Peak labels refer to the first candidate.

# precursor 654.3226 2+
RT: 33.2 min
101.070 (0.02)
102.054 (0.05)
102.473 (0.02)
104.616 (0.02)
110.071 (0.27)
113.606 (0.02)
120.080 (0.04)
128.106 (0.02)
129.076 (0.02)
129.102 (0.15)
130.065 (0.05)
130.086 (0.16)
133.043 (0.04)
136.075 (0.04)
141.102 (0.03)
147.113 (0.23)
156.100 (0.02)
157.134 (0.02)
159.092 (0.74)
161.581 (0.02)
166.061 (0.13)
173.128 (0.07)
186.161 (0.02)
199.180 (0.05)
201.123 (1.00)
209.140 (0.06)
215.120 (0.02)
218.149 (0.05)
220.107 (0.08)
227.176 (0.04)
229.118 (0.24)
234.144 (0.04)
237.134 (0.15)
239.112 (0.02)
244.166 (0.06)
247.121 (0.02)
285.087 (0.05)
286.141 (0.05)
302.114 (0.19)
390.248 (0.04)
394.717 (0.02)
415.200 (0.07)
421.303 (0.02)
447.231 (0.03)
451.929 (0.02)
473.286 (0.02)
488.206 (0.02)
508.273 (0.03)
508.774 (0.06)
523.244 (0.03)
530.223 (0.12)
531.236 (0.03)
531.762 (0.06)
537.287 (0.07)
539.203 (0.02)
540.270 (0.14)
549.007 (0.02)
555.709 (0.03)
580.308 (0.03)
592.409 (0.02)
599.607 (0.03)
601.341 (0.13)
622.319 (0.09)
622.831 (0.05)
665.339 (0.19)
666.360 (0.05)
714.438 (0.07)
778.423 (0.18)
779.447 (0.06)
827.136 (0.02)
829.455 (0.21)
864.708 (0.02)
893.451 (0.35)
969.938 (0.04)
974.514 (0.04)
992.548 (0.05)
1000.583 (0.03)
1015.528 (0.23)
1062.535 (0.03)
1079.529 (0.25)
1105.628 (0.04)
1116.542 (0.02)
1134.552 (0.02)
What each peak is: 147.113 y1 +K, 234.144 y2 +S, 390.248 y3 +R, 537.287 y4 +M[Oxidation], 665.339 y5 +Q, 778.423 y6 +I, 893.451 y7 +D, 447.231 y7 2+, 1079.529 y8 +W, 540.270 y8 2+, 229.118 b2 +DI, 415.200 b3 +W, 530.223 b4 +D, 129.102 y1-H2O, 130.086 y1-NH3, 473.286 y4-CH4SO, 601.341 y5-CH4SO, 829.455 y7-CH4SO, 1015.528 y8-CH4SO, 201.123 a2, 302.114 internal WD, 101.070 imm(Q), 159.092 imm(W)
Ranked matches:
1. DIWDIQM[Oxidation]RSK (almost certain, 99%)
Mods: oxidation on M7
Theoretical neutral mass: 1306.6340 Da
Backbone bonds with an ion: 8 of 9
Organism: Homo sapiens
Precursor neutral mass: 1306.631 Da

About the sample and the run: The analysed material came from Homo sapiens. Proteolysis was carried out with trypsin. Fragmentation used: HCD.